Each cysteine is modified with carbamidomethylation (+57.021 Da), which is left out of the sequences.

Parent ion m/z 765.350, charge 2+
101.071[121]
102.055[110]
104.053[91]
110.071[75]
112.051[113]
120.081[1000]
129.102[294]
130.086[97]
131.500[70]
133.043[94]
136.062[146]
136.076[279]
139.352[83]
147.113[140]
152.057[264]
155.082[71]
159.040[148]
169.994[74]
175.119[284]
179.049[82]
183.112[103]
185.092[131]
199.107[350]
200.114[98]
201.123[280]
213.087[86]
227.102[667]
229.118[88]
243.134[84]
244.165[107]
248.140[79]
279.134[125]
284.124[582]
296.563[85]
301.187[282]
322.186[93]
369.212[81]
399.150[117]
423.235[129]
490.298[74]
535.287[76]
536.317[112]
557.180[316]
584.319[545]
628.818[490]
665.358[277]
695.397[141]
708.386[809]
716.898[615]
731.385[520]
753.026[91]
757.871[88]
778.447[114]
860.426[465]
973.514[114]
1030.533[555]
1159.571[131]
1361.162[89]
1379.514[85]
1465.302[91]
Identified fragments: 147.113 (y1 +K), 244.165 (y2 +P), 301.187 (y3 +G), 584.319 (y5 +PW), 731.385 (y6 +F), 860.426 (y7 +E), 973.514 (y8 +L), 1030.533 (y9 +G), 1159.571 (y10 +E), 628.818 (y11++ +P), 159.040 (b1 +[Carbamyl]-D), 557.180 (b5), 129.102 (y1-H2O), 130.086 (y1-NH3), 284.124 (PEG internal), 399.150 (DPEG internal), 102.055 (imm. E), 120.081 (imm. F)
Likeliest peptide: [Carbamyl]-DDPEGLEFPWGPK - 99%
Mods: carbamylation on the N-terminus
Calculated monoisotopic mass: 1528.6834 Da
Backbone bonds with an ion: 11 of 12
Measured neutral mass: 1528.685 Da

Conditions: The sample was prepared from Homo sapiens. Tissue lysis, tryptic digestion, phosphopeptide enrichment, LC-MS/MS on a Q Exactive. Sample conditions: method: Q Exactive. The protease here was trypsin. Precursors were fragmented using HCD.